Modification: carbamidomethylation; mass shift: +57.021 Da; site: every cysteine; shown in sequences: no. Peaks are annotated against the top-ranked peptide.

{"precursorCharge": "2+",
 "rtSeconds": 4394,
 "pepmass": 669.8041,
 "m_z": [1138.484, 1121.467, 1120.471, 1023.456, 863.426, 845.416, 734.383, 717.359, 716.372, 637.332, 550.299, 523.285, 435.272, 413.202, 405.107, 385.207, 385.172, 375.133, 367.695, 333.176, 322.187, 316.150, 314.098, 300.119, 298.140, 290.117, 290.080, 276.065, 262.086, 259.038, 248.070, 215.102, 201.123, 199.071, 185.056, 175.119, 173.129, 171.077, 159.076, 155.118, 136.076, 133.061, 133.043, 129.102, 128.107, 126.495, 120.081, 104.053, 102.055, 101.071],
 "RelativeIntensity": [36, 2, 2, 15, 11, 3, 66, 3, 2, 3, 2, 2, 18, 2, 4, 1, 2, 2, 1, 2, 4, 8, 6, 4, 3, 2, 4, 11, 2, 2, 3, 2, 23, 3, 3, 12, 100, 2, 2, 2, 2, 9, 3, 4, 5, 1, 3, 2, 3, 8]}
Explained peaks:
ion	m/z
Imm-E	102.055
Imm-F	120.081
Imm-C(cam)	133.043
a2	173.129
y1	175.119
b2	201.123
int VD	215.102
int DC-CO	248.070
int CE-CO	262.086
int DC	276.065
int CE	290.080
b3-H2O	298.140
int PSD	300.119
b3	316.150
y2	322.187
y6^2	367.695
int VDC	375.133
int DCE	405.107
int PSDL	413.202
y3	435.272
y4	550.299
y5	637.332
y6-H2O	716.372
y6-NH3	717.359
y6	734.383
y7-H2O	845.416
y7	863.426
y8	1023.456
y9-H2O	1120.471
y9-NH3	1121.467
y9	1138.484
Candidate: TVDCEPSDLFR
Confidence: 99%
Elemental formula: C56H87N15O21S
Error: +1.1 ppm
Intensity explained: 85%
Backbone bonds with an ion: 9 of 10
Protein: Phosphatidate cytidylyltransferase 2 (CDS2, O95674)
Organism: Homo sapiens
Measured neutral mass: 1337.594 Da
Specificity: one end was not made by the enzyme
Residues whose order the peaks leave open: T1-V2

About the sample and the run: Material from Homo sapiens was analysed. Brain microvessel protein solubilised with sodium deoxycholate, FASP digestion with Lys-C and trypsin, C18 desalting; 180 min reversed-phase gradient on UltiMate 3000 nanoLC coupled to Q Exactive HF, positive mode data-dependent acquisition. Sample details: material: brain microvessels; extract: tryptic peptides (FASP). Cleavage enzyme: trypsin. Recorded with HCD fragmentation (instrument: Q Exactive HF).